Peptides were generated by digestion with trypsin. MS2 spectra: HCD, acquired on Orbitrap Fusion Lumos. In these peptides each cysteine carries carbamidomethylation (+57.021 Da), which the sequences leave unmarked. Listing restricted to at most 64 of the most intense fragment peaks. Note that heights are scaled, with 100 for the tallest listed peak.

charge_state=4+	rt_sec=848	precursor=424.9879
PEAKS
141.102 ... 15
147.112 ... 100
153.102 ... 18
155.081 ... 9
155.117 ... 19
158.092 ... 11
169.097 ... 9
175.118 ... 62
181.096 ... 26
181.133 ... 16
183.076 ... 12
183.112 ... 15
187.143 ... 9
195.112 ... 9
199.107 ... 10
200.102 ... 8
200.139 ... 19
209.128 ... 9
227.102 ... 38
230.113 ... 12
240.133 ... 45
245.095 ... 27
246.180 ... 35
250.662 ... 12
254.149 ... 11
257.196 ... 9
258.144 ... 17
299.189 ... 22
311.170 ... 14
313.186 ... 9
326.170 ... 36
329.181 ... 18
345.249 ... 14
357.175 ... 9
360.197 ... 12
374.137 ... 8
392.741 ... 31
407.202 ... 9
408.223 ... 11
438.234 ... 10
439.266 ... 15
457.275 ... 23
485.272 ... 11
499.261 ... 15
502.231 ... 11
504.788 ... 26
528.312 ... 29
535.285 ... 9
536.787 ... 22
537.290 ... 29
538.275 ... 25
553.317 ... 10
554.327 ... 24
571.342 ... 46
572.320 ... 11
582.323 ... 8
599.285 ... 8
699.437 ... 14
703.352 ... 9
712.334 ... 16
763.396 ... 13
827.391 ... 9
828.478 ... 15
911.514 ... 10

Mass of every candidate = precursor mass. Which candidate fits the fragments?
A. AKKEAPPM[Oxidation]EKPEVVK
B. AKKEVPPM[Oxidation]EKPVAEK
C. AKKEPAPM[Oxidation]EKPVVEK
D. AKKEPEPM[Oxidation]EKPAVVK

AKKEAPPM[Oxidation]EKPEVVK, labeled A. Totals of matched b and y ions: 12 for A, 3 for B, 10 for C and 6 for D.

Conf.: near certain
Fragment annotation:
y1	147.11
b2-NH3	183.11
b2	200.14
b6(3+)	209.13
y2	246.18
int. KEA-H2O	311.17
b6(2+)	313.19
int. PEV	326.17
int. KEA	329.18
y3	345.25
int. PM[Oxidation]E	374.14
b4-H2O	439.27
b4	457.28
int. PM[Oxidation]EK	502.23
y9-CH4SO(2+)	504.79
b5	528.31
y9(2+)	536.79
y9(2+) isotope	537.29
y5	571.34
int. PPM[Oxidation]EK	599.29
y6	699.44
y7	828.48
y8-CH4SO	911.51